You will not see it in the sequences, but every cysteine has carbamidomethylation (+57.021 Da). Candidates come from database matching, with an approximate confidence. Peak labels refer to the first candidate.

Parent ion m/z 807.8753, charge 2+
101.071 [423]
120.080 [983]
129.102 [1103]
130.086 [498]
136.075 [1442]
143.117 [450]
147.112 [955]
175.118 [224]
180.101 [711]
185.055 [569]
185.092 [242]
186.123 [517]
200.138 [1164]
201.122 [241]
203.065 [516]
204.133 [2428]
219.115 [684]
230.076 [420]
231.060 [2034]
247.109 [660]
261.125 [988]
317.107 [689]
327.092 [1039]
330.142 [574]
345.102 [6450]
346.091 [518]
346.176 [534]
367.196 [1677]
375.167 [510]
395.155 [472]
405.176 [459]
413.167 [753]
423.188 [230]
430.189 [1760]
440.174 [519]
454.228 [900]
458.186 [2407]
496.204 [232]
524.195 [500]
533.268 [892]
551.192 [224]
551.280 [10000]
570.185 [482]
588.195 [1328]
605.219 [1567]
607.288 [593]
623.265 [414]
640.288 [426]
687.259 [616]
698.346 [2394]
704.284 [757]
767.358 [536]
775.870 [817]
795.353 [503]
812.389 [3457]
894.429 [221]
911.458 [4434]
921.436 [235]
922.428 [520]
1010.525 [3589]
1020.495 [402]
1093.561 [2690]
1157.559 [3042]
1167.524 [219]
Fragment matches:
147.112  y_1+
204.133  y_2+
367.196  y_3+
454.228  y_4+
551.280  y_5+
698.346  y_6+
812.389  y_7+
911.458  y_8+
1010.525  y_9+
1157.559  y_10+
231.060  b_2+
345.102  b_3+
458.186  b_4+
605.219  b_5+
704.284  b_6+
129.102  y_1-H2O+
130.086  y_1-NH3+
186.123  y_2-H2O+
533.268  y_5-H2O+
894.429  y_8-NH3+
1093.561  y_10-CH4SO+
327.092  b_3-H2O+
440.174  b_4-H2O+
588.195  b_5-NH3+
640.288  b_6-CH4SO+
687.259  b_6-NH3+
203.065  a_2+
317.107  a_3+
430.189  a_4+
775.870  precursor-CH4SO++
185.092  PS internal
219.115  M[+15.9949]V-CO internal
230.076  DN internal
247.109  M[+15.9949]V internal
261.125  IM[+15.9949] internal
346.176  M[+15.9949]VV internal
375.167  NIM[+15.9949] internal
405.176  PSYG internal
120.080  F immonium
136.075  Y immonium
Shortlist:
- DDNIM[+15.9949]VVNFPSYGK (0.99)
Modified residues: oxidation on M5
Monoisotopic mass: 1613.7396 Da
Precursor mass error: -2.2 ppm
Share of listed intensity explained: 86%
Cleavages seen: 12 of 13
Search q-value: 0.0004
Protein: PDZ domain-containing protein (sort1, Q54GL5)
Residues: 91-104

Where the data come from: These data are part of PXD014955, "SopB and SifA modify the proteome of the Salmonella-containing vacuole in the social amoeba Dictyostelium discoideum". The study covers Dictyostelium discoideum and Salmonella enterica subsp. enterica serovar Typhimurium str. 14028S. Recorded for this sample: fraction: gel slice 3. The digestion used trypsin. Fragment spectra were generated by HCD and measured on Q Exactive.